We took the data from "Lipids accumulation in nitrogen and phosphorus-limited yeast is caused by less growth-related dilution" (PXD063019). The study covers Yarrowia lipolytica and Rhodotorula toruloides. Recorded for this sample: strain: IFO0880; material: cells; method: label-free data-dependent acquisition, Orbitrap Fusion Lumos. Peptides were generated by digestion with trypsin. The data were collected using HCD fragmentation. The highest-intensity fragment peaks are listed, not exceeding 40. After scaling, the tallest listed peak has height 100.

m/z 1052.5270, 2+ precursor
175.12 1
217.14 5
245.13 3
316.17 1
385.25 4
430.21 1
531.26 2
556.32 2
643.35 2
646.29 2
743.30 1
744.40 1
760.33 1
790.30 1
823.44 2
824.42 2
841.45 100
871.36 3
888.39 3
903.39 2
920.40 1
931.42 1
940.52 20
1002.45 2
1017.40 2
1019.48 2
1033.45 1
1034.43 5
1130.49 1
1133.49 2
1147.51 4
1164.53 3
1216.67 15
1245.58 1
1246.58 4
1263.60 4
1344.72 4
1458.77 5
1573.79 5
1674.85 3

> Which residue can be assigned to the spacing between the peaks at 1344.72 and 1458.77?
The match is asparagine (N): gap 114.05, residue mass 114.04.

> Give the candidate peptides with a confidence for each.
MIANTDNQYLVPTSGNPLR 0.99

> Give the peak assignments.
175.12 is y1, 385.25 is y3, 556.32 is y5, 643.35 is y6, 744.40 is y7, 841.45 is y8, 940.52 is y9, 1216.67 is y11, 1344.72 is y12, 1458.77 is y13, 1573.79 is y14, 1674.85 is y15, 245.13 is b2, 316.17 is b3, 430.21 is b4, 531.26 is b5, 646.29 is b6, 760.33 is b7, 888.39 is b8, 1164.53 is b10, 1263.60 is b11, 823.44 is y8-H2O, 824.42 is y8-NH3, 743.30 is b7-NH3, 871.36 is b8-NH3, 1034.43 is b9-NH3, 1147.51 is b10-NH3, 1245.58 is b11-H2O, 1246.58 is b11-NH3, 217.14 is a2

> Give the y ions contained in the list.
y1, y3, y5, y6, y7, y8, y9, y11, y12, y13, y14 and y15.